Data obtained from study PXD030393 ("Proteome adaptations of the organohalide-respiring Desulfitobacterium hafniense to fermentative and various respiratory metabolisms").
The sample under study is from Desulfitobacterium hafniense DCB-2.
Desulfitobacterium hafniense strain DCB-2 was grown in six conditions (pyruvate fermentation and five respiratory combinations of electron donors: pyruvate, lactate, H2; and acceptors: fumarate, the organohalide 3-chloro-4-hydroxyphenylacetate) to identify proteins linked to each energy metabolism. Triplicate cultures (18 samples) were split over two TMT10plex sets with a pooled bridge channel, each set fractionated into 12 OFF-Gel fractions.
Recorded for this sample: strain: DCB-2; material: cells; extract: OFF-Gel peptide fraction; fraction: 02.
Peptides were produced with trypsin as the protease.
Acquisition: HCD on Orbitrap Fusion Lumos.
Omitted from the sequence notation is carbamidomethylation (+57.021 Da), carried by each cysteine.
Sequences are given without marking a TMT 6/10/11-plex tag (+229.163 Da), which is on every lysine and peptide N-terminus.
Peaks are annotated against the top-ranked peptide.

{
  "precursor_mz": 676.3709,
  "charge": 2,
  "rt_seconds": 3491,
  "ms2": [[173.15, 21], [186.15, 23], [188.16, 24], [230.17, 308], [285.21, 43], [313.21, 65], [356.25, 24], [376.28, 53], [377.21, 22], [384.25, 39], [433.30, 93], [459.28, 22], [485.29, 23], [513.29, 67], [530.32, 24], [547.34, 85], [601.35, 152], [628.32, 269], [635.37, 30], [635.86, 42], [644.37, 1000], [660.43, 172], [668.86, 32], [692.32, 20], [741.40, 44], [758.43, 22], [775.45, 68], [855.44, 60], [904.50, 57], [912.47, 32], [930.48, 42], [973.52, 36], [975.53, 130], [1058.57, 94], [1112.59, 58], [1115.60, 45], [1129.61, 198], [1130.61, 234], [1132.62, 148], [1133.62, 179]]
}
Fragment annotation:
230.17 intact tag
376.28 y1
377.21 b1
384.25 b2-CH4SO
433.30 y2
513.29 b3-CH4SO
530.32 y3-NH3
547.34 y3
628.32 b4-CH4SO
644.37 precursor-CH4SO²⁺
660.43 y4
692.32 b4
741.40 b5-CH4SO
758.43 y5-NH3
775.45 y5
855.44 b6-CH4SO
904.50 y6
912.47 b7-CH4SO
975.53 y7
Proposed peptide: M(+15.99)AEDLNGK
Match probability: 99%
Matched intensity: 63%
From protein: RNP-1 like RNA-binding protein (Dhaf_4331, B8FUR6)
Protein positions: 58-65
Observed mass: 1350.727 Da
Order not fixed by the main ion series: none